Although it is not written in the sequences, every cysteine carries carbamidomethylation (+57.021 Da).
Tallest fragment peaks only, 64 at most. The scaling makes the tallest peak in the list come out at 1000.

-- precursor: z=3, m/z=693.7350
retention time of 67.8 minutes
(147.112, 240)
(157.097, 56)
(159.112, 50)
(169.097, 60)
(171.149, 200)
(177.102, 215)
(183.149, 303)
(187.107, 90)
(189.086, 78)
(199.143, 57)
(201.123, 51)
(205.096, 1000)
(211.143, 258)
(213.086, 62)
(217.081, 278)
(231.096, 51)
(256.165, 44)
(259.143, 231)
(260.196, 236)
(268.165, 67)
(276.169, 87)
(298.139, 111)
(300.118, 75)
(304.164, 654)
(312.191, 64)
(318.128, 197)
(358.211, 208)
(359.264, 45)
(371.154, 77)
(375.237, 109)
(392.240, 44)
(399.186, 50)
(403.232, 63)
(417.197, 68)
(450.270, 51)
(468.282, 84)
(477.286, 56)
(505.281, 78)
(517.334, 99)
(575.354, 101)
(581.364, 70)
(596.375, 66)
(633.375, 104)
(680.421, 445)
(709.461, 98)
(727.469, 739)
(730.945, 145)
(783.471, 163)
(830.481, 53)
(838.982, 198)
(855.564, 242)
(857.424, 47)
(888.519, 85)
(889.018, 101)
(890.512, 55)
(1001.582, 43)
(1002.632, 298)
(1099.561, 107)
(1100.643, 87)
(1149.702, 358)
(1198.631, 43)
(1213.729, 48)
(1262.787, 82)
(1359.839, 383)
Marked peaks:
  147.112 y1
  157.097 internal GV
  159.112 internal VS-CO
  169.097 internal VS-H2O
  171.149 internal VV-CO
  177.102 a2
  183.149 internal PI-CO
  187.107 internal VS
  189.086 internal SE-CO
  199.143 internal VV
  201.123 internal TV
  205.096 b2
  211.143 internal PI
  213.086 internal ET-H2O
  217.081 internal SE
  231.096 internal ET
  256.165 internal GVV
  260.196 y2
  268.165 internal PIG
  276.169 a3
  300.118 internal SET-H2O
  304.164 b3
  312.191 internal TPI
  318.128 internal SET
  358.211 internal PIF
  359.264 y3
  375.237 a4
  403.232 b4
  417.197 internal VSET
  468.282 internal PIGTV
  505.281 internal PIFF
  517.334 y5
  575.354 y10++
  581.364 internal PIGTVI
  633.375 internal PIFFK
  680.421 y12++
  709.461 y7-H2O
  727.469 y7
  730.945 y13++
  838.982 y15++
  855.564 y8
  888.519 y16++
  889.018 y16++ iso1
  1002.632 y9
  1149.702 y10
  1262.787 y11
  1359.839 y12
Proposed peptides:
  FGVVSETPIFFKPIGTVIK	99%
Error: +0.8 ppm
Matched intensity: 87%
Bonds covered: 14 of 18
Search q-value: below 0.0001
Protein match: Protein fucoxanthin chlorophyll a/c protein (Lhcr6, B7G4U8)
Position in protein: 232-250

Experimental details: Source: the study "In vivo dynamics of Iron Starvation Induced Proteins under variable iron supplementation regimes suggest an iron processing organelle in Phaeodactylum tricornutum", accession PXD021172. Sample from Phaeodactylum tricornutum. The sample: material: cells. Digestion protease: trypsin. The instrument in this experiment was Q Exactive Plus.